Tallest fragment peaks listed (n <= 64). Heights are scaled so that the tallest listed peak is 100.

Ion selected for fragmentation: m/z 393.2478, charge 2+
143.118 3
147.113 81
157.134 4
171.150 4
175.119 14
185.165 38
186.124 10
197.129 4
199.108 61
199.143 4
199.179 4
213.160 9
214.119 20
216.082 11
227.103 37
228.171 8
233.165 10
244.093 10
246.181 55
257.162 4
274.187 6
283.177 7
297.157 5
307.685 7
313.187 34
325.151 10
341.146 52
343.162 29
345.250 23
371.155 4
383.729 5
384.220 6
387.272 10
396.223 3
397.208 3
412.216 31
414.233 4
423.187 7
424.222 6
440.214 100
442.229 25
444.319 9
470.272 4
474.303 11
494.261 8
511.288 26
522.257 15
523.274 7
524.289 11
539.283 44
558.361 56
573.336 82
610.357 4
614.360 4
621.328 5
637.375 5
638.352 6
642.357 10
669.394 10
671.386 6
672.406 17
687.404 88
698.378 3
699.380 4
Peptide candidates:
1. LVGEIVR (fairly high, 85%)
Precursor error: +0.5 ppm | Bond coverage: 5 of 6 | Measured neutral mass: 784.481 Da
Peaks accounted for: 175.119 (y1), 274.187 (y2), 387.272 (y3), 573.336 (y5), 672.406 (y6), 213.160 (b2), 257.162 (y2-NH3), 185.165 (a2)

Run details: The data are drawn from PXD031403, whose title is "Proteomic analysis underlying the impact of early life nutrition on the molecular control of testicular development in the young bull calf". The sample is from Bos taurus. The digesting enzyme was trypsin. Spectra were recorded on Q Exactive using HCD fragmentation.